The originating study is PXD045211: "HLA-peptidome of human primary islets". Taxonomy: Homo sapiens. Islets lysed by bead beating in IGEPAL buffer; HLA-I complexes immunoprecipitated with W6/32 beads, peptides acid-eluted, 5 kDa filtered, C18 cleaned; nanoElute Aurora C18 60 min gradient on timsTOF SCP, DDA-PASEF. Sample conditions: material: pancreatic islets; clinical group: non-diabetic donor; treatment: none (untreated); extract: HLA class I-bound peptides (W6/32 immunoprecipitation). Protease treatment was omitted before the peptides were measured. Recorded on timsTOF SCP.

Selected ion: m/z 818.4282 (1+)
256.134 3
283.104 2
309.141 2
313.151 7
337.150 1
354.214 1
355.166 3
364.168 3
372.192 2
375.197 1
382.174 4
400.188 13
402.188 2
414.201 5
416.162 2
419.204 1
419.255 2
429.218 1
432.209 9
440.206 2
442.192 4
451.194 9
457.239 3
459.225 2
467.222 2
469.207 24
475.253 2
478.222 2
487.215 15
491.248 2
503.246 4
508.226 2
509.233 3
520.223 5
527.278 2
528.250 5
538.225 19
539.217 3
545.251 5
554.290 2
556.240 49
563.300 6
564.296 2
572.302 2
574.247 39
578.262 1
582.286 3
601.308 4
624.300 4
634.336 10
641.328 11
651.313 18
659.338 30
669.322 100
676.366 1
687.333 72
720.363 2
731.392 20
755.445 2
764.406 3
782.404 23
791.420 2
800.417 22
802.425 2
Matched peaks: {"y4": 419.255, "y6": 563.300, "y7": 634.336, "y8": 731.392, "b3": 256.134, "b4": 313.151, "b5": 400.188, "b6": 487.215, "b7": 574.247, "b8": 687.333, "b5-H2O": 382.174, "b6-H2O": 469.207, "b7-H2O": 556.240, "b8-H2O": 669.322, "a5": 372.192, "a6": 459.225, "a8": 659.338, "parent-H2O": 800.417, "y6 isotope": 564.296}
Assignment: SPAGSSSIL - secure
PTMs: none | Elemental formula: C34H59N9O14 | Intensity explained: 69% | Bond coverage: 8 of 8 | Protein: Zinc finger and SCAN domain-containing protein 18 (ZSCAN18, Q8TBC5) | Order taken from the database: none